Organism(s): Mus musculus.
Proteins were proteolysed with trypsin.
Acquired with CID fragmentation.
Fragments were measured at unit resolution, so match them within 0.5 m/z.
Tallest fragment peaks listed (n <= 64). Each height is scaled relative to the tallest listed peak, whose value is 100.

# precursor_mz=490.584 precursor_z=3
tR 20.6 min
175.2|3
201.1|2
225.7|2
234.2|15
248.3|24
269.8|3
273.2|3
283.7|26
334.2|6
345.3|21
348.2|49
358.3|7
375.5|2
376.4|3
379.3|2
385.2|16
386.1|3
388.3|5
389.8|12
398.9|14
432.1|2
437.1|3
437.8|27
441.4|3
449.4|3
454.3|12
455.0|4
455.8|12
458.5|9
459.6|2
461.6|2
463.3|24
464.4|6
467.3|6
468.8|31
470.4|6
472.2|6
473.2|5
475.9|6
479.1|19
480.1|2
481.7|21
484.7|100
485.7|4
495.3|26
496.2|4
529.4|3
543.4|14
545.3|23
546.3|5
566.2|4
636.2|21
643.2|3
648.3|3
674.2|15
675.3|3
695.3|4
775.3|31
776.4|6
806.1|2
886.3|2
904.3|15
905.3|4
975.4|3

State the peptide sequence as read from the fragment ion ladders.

Given a precursor m/z of 490.584 and a charge of 3+, the neutral mass equals 1468.730 Da.

y series, C-terminal end first, starting from the mass of water plus a proton (19.018):
y1 175.2: +156.2 = R
y3 385.2: +210.0 = perhaps L/I + P (order unknown)
y4 545.3: +160.1 = C(+57.02)
y5 674.2: +128.9 = E
y6 775.3: +101.1 = T
y7 904.3: +129.0 = E
y8 975.4: +71.1 = A
MH+ exceeds the last y ion by 494.3, corresponding to perhaps H + Q, after taking off the terminal +229.16 (order unknown)

b series from the N-terminal end, starting value H+ (1.007):
b1 358.3: +357.3 = Q with the terminal +229.16
b2 495.3: +137.0 = H
b3 566.2: +70.9 = A
b4 695.3: +129.1 = E

Sequence with mass gaps: [TMT6plex]-QHAETEC[Carbamidomethyl][gap 210.0]R.

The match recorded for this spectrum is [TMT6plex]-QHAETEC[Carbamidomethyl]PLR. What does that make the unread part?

210.0 Da is PL, whose residues add up to 210.137.
Its calculated mass is 1468.730 Da, and the precursor gives 1468.730.

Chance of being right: 0.99
Peak assignments:
y1	175.2
y3	385.2
y4	545.3
y4^2+	273.2
y5	674.2
y6	775.3
y6^2+	388.3
y7	904.3
y8	975.4
b1	358.3
b2	495.3
b2^2+	248.3
b3	566.2
b3^2+	283.7
b4	695.3
b4^2+	348.2
b5^2+	398.9
b6^2+	463.3
b7^2+	543.4
b9^2+	648.3
b5-H2O^2+	389.8
b6-H2O^2+	454.3
a2	467.3
prec-H2O^3+	484.7
y3 13C	386.1
b2 13C	496.2
y4 13C	546.3
y5 13C	675.3
y6 13C	776.4
y7 13C	905.3